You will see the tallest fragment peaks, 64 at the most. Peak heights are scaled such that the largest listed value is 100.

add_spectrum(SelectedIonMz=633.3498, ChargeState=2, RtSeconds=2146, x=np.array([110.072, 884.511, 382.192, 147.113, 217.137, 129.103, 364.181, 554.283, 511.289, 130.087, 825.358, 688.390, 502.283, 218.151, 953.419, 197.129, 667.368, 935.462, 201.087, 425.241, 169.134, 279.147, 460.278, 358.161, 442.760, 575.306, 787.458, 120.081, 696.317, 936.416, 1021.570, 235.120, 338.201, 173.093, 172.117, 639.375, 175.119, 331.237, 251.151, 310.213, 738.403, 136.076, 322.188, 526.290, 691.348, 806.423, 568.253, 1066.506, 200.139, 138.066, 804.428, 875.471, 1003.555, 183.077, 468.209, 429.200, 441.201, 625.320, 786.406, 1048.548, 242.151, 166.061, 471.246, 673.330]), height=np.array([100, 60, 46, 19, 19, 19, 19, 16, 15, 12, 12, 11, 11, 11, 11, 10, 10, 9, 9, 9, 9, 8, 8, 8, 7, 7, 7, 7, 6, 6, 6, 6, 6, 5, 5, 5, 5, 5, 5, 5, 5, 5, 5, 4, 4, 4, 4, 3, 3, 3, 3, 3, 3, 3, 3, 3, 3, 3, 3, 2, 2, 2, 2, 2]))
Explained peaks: y1 at 147.113, y2 at 218.151, y3 at 331.237, y4 at 460.278, y5 at 575.306, y6 at 688.390, y7 at 787.458, y8 at 884.511, y8++ at 442.760, y9 at 1021.570, y9++ at 511.289, b3 at 382.192, b7 at 806.423, b8 at 935.462, b9 at 1048.548, y1-H2O at 129.103, y1-NH3 at 130.087, y2-H2O at 200.139, y9-H2O at 1003.555, y9-H2O++ at 502.283, b3-H2O at 364.181, a2 at 217.137, internal PV-CO at 169.134, internal PV at 197.129, internal HP at 235.120, internal IH at 251.151, internal PVI at 310.213, internal IDE at 358.161, internal PVID at 425.241, internal DELA at 429.200, internal IDEL at 471.246, internal PVIDE at 554.283, internal PVIDEL at 667.368, imm. H at 110.072
First choice: MIHPVIDELAK
Assignment confidence: almost certain, 99%
PTMs: none
Chemical formula: C57H96N14O16S
Explained intensity: 77%
Measured neutral mass: 1264.685 Da

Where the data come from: The protease used was trypsin. Dissociation method: HCD.